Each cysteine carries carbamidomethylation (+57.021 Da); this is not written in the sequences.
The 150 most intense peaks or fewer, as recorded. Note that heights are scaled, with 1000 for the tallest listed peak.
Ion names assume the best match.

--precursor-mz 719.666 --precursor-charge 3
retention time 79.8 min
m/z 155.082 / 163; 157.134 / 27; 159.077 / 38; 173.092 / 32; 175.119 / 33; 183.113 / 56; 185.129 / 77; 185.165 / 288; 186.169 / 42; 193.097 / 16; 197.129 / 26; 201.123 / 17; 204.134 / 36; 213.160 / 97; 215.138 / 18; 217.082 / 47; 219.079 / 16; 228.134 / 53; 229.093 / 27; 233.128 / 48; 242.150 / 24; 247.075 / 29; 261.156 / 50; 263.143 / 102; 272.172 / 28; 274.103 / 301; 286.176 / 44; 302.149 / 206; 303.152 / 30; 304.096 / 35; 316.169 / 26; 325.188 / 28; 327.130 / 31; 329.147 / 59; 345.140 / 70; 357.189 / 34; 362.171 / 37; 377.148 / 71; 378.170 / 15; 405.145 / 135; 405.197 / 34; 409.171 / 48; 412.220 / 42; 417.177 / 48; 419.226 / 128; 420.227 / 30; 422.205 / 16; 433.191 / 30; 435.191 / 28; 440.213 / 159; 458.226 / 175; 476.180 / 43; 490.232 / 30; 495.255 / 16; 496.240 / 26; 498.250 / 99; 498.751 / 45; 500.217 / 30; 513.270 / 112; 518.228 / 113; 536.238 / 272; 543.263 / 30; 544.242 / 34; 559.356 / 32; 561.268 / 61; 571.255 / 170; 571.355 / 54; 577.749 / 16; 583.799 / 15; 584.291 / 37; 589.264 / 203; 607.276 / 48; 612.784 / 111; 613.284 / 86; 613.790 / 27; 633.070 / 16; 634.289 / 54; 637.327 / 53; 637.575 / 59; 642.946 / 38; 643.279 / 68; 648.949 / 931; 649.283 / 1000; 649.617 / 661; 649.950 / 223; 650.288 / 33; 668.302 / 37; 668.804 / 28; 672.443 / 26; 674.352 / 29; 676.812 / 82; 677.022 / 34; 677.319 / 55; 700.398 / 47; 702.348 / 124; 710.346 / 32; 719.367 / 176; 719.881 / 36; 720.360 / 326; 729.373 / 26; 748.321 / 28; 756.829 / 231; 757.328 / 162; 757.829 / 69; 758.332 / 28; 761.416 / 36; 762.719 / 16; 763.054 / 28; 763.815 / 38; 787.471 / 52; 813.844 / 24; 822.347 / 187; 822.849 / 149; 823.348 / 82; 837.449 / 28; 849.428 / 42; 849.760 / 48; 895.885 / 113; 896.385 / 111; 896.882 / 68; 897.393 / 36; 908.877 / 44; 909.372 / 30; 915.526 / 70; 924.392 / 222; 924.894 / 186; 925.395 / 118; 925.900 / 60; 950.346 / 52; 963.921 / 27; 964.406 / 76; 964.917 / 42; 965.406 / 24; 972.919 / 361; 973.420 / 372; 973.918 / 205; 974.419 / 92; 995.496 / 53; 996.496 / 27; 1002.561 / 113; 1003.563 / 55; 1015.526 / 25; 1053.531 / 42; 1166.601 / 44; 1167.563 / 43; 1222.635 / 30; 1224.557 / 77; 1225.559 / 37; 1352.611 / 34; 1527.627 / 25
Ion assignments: 173.092 y4-NH3++; 185.165 a2; 186.169 a2 13C; 204.134 y2; 213.160 b2; 261.156 y3; 274.103 int DGT; 302.149 int PGF; 303.152 int PGF 13C; 377.148 int GGDF; 419.226 y5; 420.227 y5 13C; 433.191 int PGFM; 498.250 y10++; 498.751 y10++ 13C; 612.784 y13++; 613.284 y13++ 13C; 613.790 y13++ 13C2; 648.949 y19+++; 649.283 y19+++ 13C; 649.617 y19+++ 13C2; 649.950 y19+++ 13C3; 668.302 y14-NH3++; 668.804 y14-NH3++ 13C; 676.812 y14++; 677.319 y14++ 13C; 729.373 y8-H2O; 748.321 y15-NH3++; 756.829 y15++; 757.328 y15++ 13C; 757.829 y15++ 13C2; 758.332 y15++ 13C3; 813.844 y16-NH3++; 822.347 y16++; 822.849 y16++ 13C; 823.348 y16++ 13C2; 895.885 y17++; 896.385 y17++ 13C; 896.882 y17++ 13C2; 924.392 y18++; 924.894 y18++ 13C; 925.395 y18++ 13C2; 925.900 y18++ 13C3; 963.921 y19-H2O++; 964.406 y19-NH3++; 972.919 y19++; 973.420 y19++ 13C; 973.918 y19++ 13C2; 974.419 y19++ 13C3; 995.496 y10; 996.496 y10 13C; 1224.557 y13; 1225.559 y13 13C; 1352.611 y14
Rank 1: VIPGFMCQGGDFTRGDGTGGK
Est. probability: 99%
PTMs: only the fixed ones
Share of listed intensity explained: 60%
Protein: Peptidyl-prolyl cis-trans isomerase (NEMVEDRAFT_v1g237586, A7SXN2)
Taxon: Nematostella vectensis
Measured neutral mass: 2155.976 Da
Order not fixed by the main ion series: V1-I2, G9-D11, F12-D16, G17-T18, G20-K21

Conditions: The sample was prepared from Nematostella vectensis. Proteolytic enzyme: trypsin. Acquisition details: instrument Q Exactive, fragmentation HCD.